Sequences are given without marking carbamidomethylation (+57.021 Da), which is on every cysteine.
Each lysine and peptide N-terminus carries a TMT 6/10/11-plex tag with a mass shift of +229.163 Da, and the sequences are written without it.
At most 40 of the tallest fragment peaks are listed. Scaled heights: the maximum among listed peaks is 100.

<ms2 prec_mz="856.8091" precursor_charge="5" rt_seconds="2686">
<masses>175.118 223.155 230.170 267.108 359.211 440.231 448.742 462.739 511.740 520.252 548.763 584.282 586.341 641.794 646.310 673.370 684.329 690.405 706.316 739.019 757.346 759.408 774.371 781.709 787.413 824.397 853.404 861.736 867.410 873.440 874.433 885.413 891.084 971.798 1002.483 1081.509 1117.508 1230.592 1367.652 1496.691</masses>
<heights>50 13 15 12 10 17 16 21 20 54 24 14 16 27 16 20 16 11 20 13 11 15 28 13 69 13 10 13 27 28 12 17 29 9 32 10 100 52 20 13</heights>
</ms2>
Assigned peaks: y1 = 175.118, y5 = 646.310, y6 = 774.371, y7 = 873.440, y8 = 1002.483, y9 = 1117.508, y10 = 1230.592, y11 = 1367.652, y11++ = 684.329, y12 = 1496.691, b1 = 359.211, b3 = 586.341, b4 = 673.370, b5 = 787.413, b6++ = 462.739, b7++ = 520.252, b8++ = 548.763, b9++ = 584.282, b10++ = 641.794, b11++ = 706.316, b16+++ = 739.019, b17+++ = 781.709, b18+++ = 824.397, b19+++ = 867.410, b20+++ = 891.084, b22+++ = 971.798, y6-NH3 = 757.346, b7-NH3++ = 511.740, precursor-NH3^5 = 853.404, internal EH = 267.108, cleaved tag = 230.170
Peptide: ELNSNHDGADETSEKEQQEAIEHIDEVQNEIDR 99%
Calculated monoisotopic mass: 4279.0155 Da; Precursor error: -1.5 ppm; Organism: Homo sapiens; Measured neutral mass: 4279.009 Da

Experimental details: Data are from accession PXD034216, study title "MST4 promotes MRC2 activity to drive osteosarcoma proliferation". The sample under study is from Homo sapiens. Recorded for this sample: strain: SaOS-2; material: osteosarcoma cells; tmt mix: MST4 overexpression and empty vector control, three replicates each. Proteins were subjected to digestion with trypsin. Mass spectrometer: Orbitrap Fusion. Fragmentation method: HCD.